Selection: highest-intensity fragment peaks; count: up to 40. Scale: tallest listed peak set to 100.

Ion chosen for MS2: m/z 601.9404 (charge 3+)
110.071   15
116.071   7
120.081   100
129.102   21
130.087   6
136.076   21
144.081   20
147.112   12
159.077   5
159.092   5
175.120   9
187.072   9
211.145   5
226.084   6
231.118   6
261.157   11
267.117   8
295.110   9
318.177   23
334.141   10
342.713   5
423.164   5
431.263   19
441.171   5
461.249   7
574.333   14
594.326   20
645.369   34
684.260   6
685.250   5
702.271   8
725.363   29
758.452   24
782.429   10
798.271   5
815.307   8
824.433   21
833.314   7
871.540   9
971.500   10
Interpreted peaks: F immonium 120.081, y6 725.363, y3 318.177, y7 824.433, y1-H2O 129.102, Y immonium 136.076, y5 594.326, y4 431.263, y1 147.112, y2 261.157, y8 971.500, int MY 295.110, b8-H2O 815.307, int MY-CO 267.117, b7 702.271, b8 833.314, b7-H2O 684.260, y1-NH3 130.087, b2-H2O 226.084, int VM 231.118, b7-NH3 685.250, b5-H2O 441.171, int GT 159.077
Suggested sequence: ENGGTENMFVMYLGNK [high, 99%]
PTMs: none | Source protein: Laminin subunit alpha-3 (LAMA3, Q16787) | Organism: Homo sapiens | Order taken from the database: E1-N7

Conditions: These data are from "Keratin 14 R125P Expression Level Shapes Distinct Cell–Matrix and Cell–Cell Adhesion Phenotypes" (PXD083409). Biological source: Homo sapiens. Proteins were subjected to digestion with trypsin. Instrument of acquisition: Q Exactive HF.